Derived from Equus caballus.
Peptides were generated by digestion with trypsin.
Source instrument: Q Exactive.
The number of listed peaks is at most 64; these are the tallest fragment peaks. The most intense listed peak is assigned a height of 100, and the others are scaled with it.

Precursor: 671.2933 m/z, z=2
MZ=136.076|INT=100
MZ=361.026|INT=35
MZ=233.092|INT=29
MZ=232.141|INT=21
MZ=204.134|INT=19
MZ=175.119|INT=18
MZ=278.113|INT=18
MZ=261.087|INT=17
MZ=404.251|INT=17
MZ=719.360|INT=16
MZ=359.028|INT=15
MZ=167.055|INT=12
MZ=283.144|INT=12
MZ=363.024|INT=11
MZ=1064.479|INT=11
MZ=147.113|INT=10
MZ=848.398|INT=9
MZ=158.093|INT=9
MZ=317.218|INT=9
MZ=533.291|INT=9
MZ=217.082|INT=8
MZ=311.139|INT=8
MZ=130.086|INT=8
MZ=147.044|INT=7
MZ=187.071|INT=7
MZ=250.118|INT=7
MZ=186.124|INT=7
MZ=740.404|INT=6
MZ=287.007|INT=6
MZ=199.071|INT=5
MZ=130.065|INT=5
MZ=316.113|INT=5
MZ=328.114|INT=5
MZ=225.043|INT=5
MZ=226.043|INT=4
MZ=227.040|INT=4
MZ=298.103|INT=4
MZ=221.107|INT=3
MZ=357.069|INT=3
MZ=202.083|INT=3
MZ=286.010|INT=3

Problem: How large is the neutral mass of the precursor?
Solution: Evaluating 2 × (m/z − 1.00728) gives 1340.572 Da.

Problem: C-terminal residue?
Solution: K (lysine).

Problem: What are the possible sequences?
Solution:
* YNSEEGEESLGK [0.99]

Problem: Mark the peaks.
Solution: y1-NH3 = 130.086, imm Y = 136.076, y1 = 147.113, y2-H2O = 186.124, internal-EG = 187.071, internal-SE-H2O = 199.071, internal-NS = 202.083, y2 = 204.134, internal-SE = 217.082, a2 = 250.118, b2-NH3 = 261.087, b2 = 278.113, internal-EEG-H2O = 298.103, internal-EEG = 316.113, y3 = 317.218, y4 = 404.251, y5 = 533.291, y7 = 719.360, y8 = 848.398, y10 = 1064.479

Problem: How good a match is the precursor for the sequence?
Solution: -0.9 ppm, based on a calculated m/z of 671.2939.